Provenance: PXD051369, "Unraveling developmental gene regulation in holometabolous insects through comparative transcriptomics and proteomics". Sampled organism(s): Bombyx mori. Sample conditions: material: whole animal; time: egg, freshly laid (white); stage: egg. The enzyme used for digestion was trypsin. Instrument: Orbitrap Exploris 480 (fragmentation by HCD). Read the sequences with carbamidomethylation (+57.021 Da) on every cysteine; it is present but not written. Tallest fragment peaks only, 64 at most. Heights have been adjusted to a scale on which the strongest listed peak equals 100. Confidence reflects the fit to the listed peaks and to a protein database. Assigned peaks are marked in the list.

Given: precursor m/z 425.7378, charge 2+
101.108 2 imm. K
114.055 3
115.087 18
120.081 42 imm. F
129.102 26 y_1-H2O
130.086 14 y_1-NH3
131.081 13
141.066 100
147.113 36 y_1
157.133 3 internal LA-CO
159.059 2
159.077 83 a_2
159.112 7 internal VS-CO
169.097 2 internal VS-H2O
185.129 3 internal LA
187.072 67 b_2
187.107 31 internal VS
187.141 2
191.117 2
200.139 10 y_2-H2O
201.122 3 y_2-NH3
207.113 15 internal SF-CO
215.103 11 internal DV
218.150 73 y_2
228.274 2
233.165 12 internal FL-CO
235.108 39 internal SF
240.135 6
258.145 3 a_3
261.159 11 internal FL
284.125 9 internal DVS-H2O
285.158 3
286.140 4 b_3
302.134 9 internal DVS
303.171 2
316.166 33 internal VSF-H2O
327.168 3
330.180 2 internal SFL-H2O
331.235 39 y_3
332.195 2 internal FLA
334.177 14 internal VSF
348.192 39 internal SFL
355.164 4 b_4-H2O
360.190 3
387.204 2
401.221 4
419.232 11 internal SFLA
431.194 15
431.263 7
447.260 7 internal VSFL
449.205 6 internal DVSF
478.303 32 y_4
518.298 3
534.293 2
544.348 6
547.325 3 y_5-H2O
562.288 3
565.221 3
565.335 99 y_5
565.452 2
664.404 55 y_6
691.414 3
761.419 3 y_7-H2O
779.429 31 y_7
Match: ADVSFLAK [0.99]
Formula: C39H63N9O12 | Calculated monoisotopic mass: 849.4596 Da | Mass error: +1.7 ppm | Explained intensity: 81% | Observed mass: 849.461 Da | Order not fixed by the main ion series: none